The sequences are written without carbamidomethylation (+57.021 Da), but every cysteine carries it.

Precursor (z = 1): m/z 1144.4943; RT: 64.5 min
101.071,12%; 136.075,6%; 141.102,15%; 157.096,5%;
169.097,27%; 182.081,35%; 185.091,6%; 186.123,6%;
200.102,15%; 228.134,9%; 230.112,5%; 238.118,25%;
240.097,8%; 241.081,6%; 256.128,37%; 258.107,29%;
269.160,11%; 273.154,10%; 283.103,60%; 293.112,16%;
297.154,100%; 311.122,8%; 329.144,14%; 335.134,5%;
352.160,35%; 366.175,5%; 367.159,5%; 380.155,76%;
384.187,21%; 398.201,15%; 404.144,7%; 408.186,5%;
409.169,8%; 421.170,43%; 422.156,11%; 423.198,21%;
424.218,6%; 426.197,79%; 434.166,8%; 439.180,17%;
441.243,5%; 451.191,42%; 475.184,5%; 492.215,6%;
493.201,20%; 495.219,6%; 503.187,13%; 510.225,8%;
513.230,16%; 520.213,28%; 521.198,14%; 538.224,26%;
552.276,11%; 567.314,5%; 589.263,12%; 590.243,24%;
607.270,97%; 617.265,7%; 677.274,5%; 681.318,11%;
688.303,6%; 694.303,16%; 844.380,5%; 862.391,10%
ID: [Gln->pyro-Glu]-QGNPASPAQEY
Match probability: 99%
Other possibilities: none in contention
PTMs: cyclisation to pyroglutamate on the N-terminus
Monoisotopic mass: 1143.4833 Da
Precursor mass error: +3.3 ppm
Share of listed intensity explained: 84%
Bonds covered: 7 of 10
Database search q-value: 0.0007
Source protein: Proline-serine-threonine phosphatase-interacting protein 1 (PSTPIP1, O43586)
Protein positions: 354-364
Precursor neutral mass: 1143.487 Da
Order not fixed by the main ion series: Q1-N3, P7-A8
Explained peaks:
* 182.081 = y1
* 311.122 = y2
* 439.180 = y3
* 607.270 = y5
* 694.303 = y6
* 862.391 = y8
* 283.103 = b3
* 380.155 = b4
* 451.191 = b5
* 538.224 = b6
* 293.112 = y2-H2O
* 421.170 = y3-H2O
* 589.263 = y5-H2O
* 590.243 = y5-NH3
* 677.274 = y6-NH3
* 844.380 = y8-H2O
* 434.166 = b5-NH3
* 520.213 = b6-H2O
* 521.198 = b6-NH3
* 617.265 = b7-H2O
* 688.303 = b8-H2O
* 352.160 = a4
* 423.198 = a5
* 141.102 = PA-CO internal
* 157.096 = SP-CO internal
* 169.097 = PA internal
* 185.091 = SP internal
* 200.102 = AQ internal
* 230.112 = QE-CO internal
* 238.118 = PAS-H2O internal
* 240.097 = QE-H2O internal
* 256.128 = PAS internal
* 258.107 = QE internal
* 297.154 = PAQ internal
* 329.144 = AQE internal
* 384.187 = SPAQ internal
* 424.218 = PASPA internal
* 426.197 = PAQE internal
* 552.276 = PASPAQ internal
* 101.071 = Q immonium
* 136.075 = Y immonium

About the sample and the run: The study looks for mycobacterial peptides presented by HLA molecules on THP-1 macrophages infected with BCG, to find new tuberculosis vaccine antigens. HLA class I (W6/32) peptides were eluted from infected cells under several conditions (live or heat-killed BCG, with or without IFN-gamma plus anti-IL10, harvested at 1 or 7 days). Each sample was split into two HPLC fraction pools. Experimental condition: organism: Homo sapiens infected with Mycobacterium bovis BCG; strain: THP-1; material: macrophage-like cells (PMA-differentiated); treatment: infection with BCG-GFP; extract: HLA class I-bound peptides (W6/32 immunoprecipitation); fraction: pooled odd HPLC fractions. No protease step here; the peptides were measured undigested. Acquisition was done on Orbitrap Fusion Lumos.